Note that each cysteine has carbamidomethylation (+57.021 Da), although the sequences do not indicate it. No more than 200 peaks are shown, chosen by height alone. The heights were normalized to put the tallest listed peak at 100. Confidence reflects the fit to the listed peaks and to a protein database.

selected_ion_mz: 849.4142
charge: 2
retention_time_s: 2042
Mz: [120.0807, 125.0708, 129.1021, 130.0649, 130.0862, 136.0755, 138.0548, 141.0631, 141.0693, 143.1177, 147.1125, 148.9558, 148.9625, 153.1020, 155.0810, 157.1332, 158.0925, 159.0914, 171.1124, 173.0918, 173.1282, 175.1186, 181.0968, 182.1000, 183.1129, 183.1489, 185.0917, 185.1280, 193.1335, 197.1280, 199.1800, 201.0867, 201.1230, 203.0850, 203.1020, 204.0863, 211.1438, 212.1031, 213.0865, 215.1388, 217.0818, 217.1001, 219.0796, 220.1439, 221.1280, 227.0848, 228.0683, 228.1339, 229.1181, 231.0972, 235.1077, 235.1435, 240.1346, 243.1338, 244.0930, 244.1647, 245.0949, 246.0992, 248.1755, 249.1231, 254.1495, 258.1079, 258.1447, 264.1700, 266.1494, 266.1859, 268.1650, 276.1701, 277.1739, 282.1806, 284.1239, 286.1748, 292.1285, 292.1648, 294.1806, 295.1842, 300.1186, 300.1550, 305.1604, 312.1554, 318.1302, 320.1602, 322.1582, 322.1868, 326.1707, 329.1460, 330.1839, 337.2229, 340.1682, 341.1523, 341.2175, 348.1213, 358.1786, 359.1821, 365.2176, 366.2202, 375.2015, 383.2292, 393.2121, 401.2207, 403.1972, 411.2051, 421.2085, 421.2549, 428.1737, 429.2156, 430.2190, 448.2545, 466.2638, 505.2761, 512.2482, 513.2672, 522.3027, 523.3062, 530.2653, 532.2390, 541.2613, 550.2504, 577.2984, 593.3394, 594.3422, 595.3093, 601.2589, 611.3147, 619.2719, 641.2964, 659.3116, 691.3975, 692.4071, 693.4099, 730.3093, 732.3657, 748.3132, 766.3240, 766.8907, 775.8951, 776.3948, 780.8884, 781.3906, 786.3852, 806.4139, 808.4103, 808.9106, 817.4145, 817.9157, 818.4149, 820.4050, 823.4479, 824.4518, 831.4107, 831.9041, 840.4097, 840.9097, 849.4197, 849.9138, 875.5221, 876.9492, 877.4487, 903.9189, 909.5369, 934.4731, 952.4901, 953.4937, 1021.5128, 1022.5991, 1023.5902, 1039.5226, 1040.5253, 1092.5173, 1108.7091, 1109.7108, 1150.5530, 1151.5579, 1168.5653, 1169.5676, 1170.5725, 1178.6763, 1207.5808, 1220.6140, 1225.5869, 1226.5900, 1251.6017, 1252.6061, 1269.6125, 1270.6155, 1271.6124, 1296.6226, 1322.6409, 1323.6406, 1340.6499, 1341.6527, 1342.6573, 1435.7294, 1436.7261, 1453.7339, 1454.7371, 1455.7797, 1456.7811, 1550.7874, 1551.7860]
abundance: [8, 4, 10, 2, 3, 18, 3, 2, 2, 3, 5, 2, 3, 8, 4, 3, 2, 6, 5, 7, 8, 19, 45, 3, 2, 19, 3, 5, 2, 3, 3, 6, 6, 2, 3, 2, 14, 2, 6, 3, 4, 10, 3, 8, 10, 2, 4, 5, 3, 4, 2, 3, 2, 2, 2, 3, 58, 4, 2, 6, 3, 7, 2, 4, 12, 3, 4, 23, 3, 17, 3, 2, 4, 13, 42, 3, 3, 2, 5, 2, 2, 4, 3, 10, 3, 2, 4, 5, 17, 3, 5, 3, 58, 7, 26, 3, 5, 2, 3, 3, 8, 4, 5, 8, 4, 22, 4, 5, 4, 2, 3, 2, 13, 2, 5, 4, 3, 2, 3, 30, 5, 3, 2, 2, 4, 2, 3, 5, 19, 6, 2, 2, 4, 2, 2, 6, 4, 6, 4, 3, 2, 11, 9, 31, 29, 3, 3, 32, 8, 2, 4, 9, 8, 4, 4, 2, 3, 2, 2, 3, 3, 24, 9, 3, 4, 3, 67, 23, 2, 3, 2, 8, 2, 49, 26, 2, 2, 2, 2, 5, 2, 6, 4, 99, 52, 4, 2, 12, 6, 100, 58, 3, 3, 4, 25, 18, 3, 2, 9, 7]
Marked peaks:
Imm-F: 120.0807
int(VA-CO): 143.1177
int(AT-H2O): 155.0810
int(LA-CO): 157.1332
y(1)-NH3: 158.0925
int(VA): 171.1124
int(AT): 173.0918
int(TV-CO): 173.1282
y(1): 175.1186
b(2)-CH4SO: 181.0968
b(2)-CH4SO 13C: 182.1000
int(TV-H2O): 183.1129
int(PL-CO): 183.1489
int(LA): 185.1280
int(TV): 201.1230
int(TE-CO): 203.1020
int(PL): 211.1438
int(TE-H2O): 213.0865
int(ES): 217.0818
a(2): 217.1001
b(2)-H2O: 227.0848
int(TE): 231.0972
b(2): 245.0949
b(2) 13C: 246.0992
int(LAT-H2O): 268.1650
int(PLA): 282.1806
int(LAT): 286.1748
b(3)-CH4SO: 294.1806
b(3)-CH4SO 13C: 295.1842
int(TES-H2O): 300.1186
y(2)-NH3: 305.1604
int(TES): 318.1302
y(2): 322.1868
a(3): 330.1839
b(3)-H2O: 340.1682
int(SEM): 348.1213
b(3): 358.1786
b(3) 13C: 359.1821
b(4)-CH4SO: 365.2176
b(4)-CH4SO 13C: 366.2202
int(PLAT): 383.2292
a(4): 401.2207
int(MVAT): 403.1972
b(4)-H2O: 411.2051
y(3): 421.2549
b(4): 429.2156
b(4) 13C: 430.2190
b(5)-CH4SO: 466.2638
y(4)-NH3: 505.2761
b(5)-H2O: 512.2482
y(4): 522.3027
y(4) 13C: 523.3062
b(5): 530.2653
y(5): 593.3394
y(5) 13C: 594.3422
b(6)-CH4SO: 595.3093
b(6)-H2O: 641.2964
b(6): 659.3116
y(6): 692.4071
y(6) 13C: 693.4099
y(14)-H2O++: 766.8907
y(14)++: 775.8951
y(14)++ 13C: 776.3948
y(7)-NH3: 806.4139
p-CH4SO++: 817.4145
p-CH4SO++ 13C: 817.9157
p-CH4SO++ 13C2: 818.4149
y(7): 823.4479
y(7) 13C: 824.4518
p-H2O++: 840.4097
p-H2O++ 13C: 840.9097
p++: 849.4197
p++ 13C: 849.9138
y(8)-H2O: 934.4731
y(8): 952.4901
y(8) 13C: 953.4937
y(9)-H2O: 1021.5128
y(9): 1039.5226
y(9) 13C: 1040.5253
y(10)-H2O: 1150.5530
y(10)-H2O 13C: 1151.5579
y(10): 1168.5653
y(10) 13C: 1169.5676
y(10) 13C2: 1170.5725
y(11)-H2O: 1251.6017
y(11)-H2O 13C: 1252.6061
y(11): 1269.6125
y(11) 13C: 1270.6155
y(11) 13C2: 1271.6124
y(12)-H2O: 1322.6409
y(12)-H2O 13C: 1323.6406
y(12): 1340.6499
y(12) 13C: 1341.6527
y(12) 13C2: 1342.6573
y(13)-H2O: 1435.7294
y(13)-H2O 13C: 1436.7261
y(13): 1453.7339
y(13) 13C: 1454.7371
y(14): 1550.7874
y(14) 13C: 1551.7860
ID: M[Oxidation]PLATESEMVATVFR
Estimated confidence: 0.99
Other candidates: none
Theoretical neutral mass: 1696.8164 Da
Bonds covered: 14 of 14
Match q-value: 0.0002
Protein: Beta-lactamase domain protein (Cthe_1485, A3DFI5)
Residues: 303-317
Protein's organism: Acetivibrio thermocellus

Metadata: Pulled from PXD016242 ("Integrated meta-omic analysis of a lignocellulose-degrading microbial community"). Recorded for this sample: organism: SEM1b microbial consortium (Ruminiclostridium thermocellum, Coprothermobacter proteolyticus, Methanothermobacter thermautotrophicus and others); material: cells from culture; medium: spruce cellulose medium; time: 18 h. Proteins were cut into peptides with trypsin. Recorded with HCD fragmentation (instrument: Q Exactive).